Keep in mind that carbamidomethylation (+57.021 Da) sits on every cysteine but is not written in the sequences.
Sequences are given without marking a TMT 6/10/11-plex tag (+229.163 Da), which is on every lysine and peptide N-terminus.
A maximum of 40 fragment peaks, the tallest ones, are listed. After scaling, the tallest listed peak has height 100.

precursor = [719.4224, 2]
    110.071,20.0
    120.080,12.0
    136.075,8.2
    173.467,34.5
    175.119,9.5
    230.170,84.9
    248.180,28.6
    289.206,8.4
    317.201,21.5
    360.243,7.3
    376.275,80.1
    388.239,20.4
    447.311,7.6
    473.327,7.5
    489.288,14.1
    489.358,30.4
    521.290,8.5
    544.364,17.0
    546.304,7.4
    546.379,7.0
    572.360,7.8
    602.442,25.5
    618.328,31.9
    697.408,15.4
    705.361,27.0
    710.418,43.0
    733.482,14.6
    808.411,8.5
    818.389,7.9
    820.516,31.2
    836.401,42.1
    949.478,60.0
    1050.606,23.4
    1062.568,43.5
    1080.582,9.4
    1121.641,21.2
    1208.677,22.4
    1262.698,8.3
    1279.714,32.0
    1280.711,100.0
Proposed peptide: SATESMLIK - 99%
Mods: only the fixed ones
Chemical formula: C57[13C]8H114N12[15N]2O19S
Calculated monoisotopic mass: 1436.8314 Da
Share of listed intensity explained: 64%
Backbone bonds with an ion: 8 of 8
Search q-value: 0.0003
Precursor neutral mass: 1436.830 Da
Peak assignments: 230.170 (tag ion) | 376.275 (y1) | 949.478 (b7) | 1062.568 (b8) | 710.418 (p-H2O++) | 836.401 (b6) | 618.328 (b4) | 820.516 (y5) | 489.358 (y2) | 705.361 (b5) | 602.442 (y3) | 1050.606 (y7) | 317.201 (b1) | 1121.641 (y8) | 388.239 (b2) | 733.482 (y4) | 489.288 (b3) | 808.411 (a6) | 289.206 (a1) | 818.389 (b6-H2O) | 360.243 (a2)

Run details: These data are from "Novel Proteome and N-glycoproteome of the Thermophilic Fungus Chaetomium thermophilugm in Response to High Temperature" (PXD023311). The sample under study is from Thermochaetoides thermophila. Conditions of this sample: strain: CGMCC 3.17990; material: mycelium; medium: CCM medium; time: 3 days growth; temperature: 30, 50 and 55 °C mixed in one TMT set; fraction: 7. The sample was digested using trypsin. Acquired on Q Exactive Plus with HCD.